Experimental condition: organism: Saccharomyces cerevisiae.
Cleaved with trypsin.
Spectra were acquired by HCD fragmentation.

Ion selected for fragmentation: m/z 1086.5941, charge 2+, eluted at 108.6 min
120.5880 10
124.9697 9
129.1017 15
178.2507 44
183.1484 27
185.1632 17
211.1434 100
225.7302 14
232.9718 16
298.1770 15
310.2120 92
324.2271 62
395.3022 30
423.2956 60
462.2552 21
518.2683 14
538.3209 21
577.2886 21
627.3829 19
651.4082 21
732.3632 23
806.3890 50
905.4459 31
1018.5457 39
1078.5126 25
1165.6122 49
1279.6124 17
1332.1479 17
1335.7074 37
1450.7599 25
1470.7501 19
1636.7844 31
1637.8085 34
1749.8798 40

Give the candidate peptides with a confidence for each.
#1 IPLVIDADGLFLVTQDSEVK - high, 99%

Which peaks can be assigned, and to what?
211.14 = b2; 310.21 = PLV internal; 324.23 = b3; 423.30 = b4; 806.39 = y7; 1165.61 = y10; 1749.88 = y16; 1018.55 = y9; 1335.71 = y12; 1636.78 = y15; 905.45 = y8; 395.30 = a4; 183.15 = a2; 1450.76 = y13; 462.26 = y4; 651.41 = b6; 577.29 = y5; 538.32 = PLVID internal; 129.10 = y1-H2O

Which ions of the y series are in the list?
y4, y5, y7, y8, y9, y10, y12, y13, y15 and y16.

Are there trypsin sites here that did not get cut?
No, none.